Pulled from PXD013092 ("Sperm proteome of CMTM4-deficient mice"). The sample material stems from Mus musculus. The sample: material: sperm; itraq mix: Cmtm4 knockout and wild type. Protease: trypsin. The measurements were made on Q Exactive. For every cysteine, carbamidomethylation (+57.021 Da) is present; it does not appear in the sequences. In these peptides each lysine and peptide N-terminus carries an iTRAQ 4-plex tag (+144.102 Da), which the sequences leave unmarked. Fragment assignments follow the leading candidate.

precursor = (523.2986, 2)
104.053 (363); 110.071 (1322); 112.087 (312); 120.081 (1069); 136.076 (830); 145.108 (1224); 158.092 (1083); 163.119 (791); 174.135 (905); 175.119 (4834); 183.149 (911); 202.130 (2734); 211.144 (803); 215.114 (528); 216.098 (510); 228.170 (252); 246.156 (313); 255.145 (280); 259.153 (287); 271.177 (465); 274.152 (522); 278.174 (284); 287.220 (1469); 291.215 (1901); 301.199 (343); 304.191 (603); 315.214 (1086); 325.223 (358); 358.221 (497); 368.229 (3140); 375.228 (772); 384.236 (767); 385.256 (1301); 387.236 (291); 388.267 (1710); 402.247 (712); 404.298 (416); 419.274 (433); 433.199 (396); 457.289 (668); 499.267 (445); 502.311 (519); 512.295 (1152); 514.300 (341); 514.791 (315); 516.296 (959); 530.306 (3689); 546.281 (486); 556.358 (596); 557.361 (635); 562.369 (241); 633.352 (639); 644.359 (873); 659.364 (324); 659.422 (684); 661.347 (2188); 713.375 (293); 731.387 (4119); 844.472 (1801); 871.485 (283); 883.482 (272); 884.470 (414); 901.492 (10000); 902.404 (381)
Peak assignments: 175.12 [y_1 +R]; 385.26 [y_3 +PL]; 516.30 [y_4 +M]; 644.36 [y_5 +Q]; 731.39 [y_6 +S]; 844.47 [y_7 +I]; 202.13 [b_1 +G]; 315.21 [b_2 +I]; 402.25 [b_3 +S]; 530.31 [b_4 +Q]; 661.35 [b_5 +M]; 871.49 [b_7 +PL]; 158.09 [y_1-17]; 271.18 [y_2-17]; 368.23 [y_3-17]; 499.27 [y_4-17]; 713.38 [y_6-18]; 384.24 [b_3-18]; 512.30 [b_4-18]; 174.14 [a_1]; 287.22 [a_2]; 502.31 [a_4]; 633.35 [a_5]; 514.30 [precursor-18^2]; 514.79 [precursor-17^2]; 183.15 [internal PL-28]; 211.14 [internal PL]; 216.10 [internal SQ]; 104.05 [immonium M]; 112.09 [immonium R-17]; 145.11 [tag ion]
Leading candidate: GISQMPLR
Conf.: 0.99
Modified residues: only the fixed ones
Molecular formula: C42[13C]3H80N13[15N]O12S
Mass error: -4.3 ppm
Explained intensity: 58%
Protein match: Bifunctional purine biosynthesis protein ATIC (Atic, Q9CWJ9)
Protein positions: 200-207
Protein's organism: Mus musculus
Residues the ladder does not order: P6-L7